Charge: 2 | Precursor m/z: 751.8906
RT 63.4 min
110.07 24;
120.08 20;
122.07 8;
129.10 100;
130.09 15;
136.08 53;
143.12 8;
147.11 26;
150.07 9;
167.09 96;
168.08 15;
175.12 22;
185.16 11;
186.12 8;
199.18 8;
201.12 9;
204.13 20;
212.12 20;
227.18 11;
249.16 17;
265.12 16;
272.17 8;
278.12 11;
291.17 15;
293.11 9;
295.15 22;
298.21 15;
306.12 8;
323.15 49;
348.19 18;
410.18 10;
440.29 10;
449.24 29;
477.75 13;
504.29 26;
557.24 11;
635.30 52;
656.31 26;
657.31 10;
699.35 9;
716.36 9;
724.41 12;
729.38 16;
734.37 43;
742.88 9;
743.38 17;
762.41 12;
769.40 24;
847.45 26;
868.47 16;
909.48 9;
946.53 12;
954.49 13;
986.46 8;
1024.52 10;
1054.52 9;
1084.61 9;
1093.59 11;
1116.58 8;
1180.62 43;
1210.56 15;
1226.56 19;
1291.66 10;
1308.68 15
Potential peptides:
* H[Carbamidomethyl]QSFVLVGETGSGK 75%
* [Carbamidomethyl]-HQSFVLVGETGSGK 15%
Source protein: ATP-dependent RNA helicase DHX15 (DHX15, O43143)
Protein's organism: Homo sapiens
Fragment assignments (top candidate): 110.07 -> imm. H, 120.08 -> imm. F, 129.10 -> y1-H2O, 130.09 -> y1-NH3, 147.11 -> y1, 167.09 -> a1, 186.12 -> y2-H2O, 204.13 -> y2, 291.17 -> y3, 295.15 -> a2, 306.12 -> b2-NH3, 323.15 -> b2, 348.19 -> y4, 410.18 -> b3, 449.24 -> y5, 557.24 -> b4, 635.30 -> y7, 656.31 -> b5, 716.36 -> y8-H2O, 734.37 -> y8, 742.88 -> prec-H2O++, 743.38 -> prec-NH3++, 769.40 -> b6, 847.45 -> y9, 868.47 -> b7, 946.53 -> y10, 1054.52 -> b9, 1093.59 -> y11, 1180.62 -> y12, 1291.66 -> y13-NH3, 1308.68 -> y13

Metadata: Sampled organism(s): Homo sapiens. Recorded for this sample: material: cells; extract: anti-Flag immunoprecipitation. For digestion, trypsin was used. Peptides were fragmented with HCD and the spectra were recorded on Q Exactive HF.